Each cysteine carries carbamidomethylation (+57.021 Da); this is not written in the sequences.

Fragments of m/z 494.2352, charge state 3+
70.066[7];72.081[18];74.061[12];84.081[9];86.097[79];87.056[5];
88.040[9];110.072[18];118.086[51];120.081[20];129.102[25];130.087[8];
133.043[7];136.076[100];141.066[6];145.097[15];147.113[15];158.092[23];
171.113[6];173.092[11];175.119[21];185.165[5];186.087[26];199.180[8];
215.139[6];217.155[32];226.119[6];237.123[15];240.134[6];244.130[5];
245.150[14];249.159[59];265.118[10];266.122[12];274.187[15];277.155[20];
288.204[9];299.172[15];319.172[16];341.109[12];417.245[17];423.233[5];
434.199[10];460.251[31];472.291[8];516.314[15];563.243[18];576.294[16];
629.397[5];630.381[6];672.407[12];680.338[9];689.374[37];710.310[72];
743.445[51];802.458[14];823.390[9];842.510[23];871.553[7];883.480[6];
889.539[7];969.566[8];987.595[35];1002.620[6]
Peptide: TALHFACGYGEVR [secure]
PTMs: only the fixed ones
Formula: C65H97N19O19S
Monoisotopic mass: 1479.6929 Da
Mass error: -6.1 ppm
Intensity explained: 32%
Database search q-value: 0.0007
Stretches of unproven order: T1-A2, L3-H4, F5-C7, G8-Y9, G10-E11
Peak labels:
70.066[7] unknown;72.081[18] imm. V;74.061[12] a1;84.081[9] unknown;86.097[79] imm. L/I;87.056[5] unknown;
88.040[9] unknown;110.072[18] imm. H;118.086[51] unknown;120.081[20] imm. F;129.102[25] unknown;130.087[8] unknown;
133.043[7] imm. C(cam);136.076[100] imm. Y;141.066[6] unknown;145.097[15] a2;147.113[15] unknown;158.092[23] y1-NH3;
171.113[6] unknown;173.092[11] b2;175.119[21] y1;185.165[5] unknown;186.087[26] unknown;199.180[8] unknown;
215.139[6] unknown;217.155[32] unknown;226.119[6] unknown;237.123[15] unknown;240.134[6] unknown;244.130[5] unknown;
245.150[14] unknown;249.159[59] unknown;265.118[10] unknown;266.122[12] unknown;274.187[15] y2;277.155[20] unknown;
288.204[9] unknown;299.172[15] unknown;319.172[16] unknown;341.109[12] unknown;417.245[17] unknown;423.233[5] b4;
434.199[10] unknown;460.251[31] y4;472.291[8] unknown;516.314[15] unknown;563.243[18] unknown;576.294[16] unknown;
629.397[5] unknown;630.381[6] unknown;672.407[12] unknown;680.338[9] y6;689.374[37] unknown;710.310[72] unknown;
743.445[51] unknown;802.458[14] unknown;823.390[9] unknown;842.510[23] unknown;871.553[7] unknown;883.480[6] unknown;
889.539[7] unknown;969.566[8] unknown;987.595[35] unknown;1002.620[6] unknown

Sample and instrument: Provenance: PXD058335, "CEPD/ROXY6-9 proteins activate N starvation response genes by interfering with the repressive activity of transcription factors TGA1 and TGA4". Species sampled: Arabidopsis thaliana. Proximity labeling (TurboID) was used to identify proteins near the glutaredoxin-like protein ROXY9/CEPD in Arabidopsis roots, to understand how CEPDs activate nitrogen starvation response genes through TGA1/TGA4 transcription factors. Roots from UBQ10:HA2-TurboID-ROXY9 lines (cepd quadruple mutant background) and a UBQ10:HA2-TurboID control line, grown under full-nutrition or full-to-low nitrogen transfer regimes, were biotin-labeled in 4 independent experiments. Sample conditions: strain: Col-0; material: root; treatment: biotin 150 µM, 1 h; extract: streptavidin pull-down of biotinylated proteins. Proteins were subjected to digestion with trypsin. Which instrument? Q Exactive HF. The software merged each recognised isotope cluster into one peak at charge 1.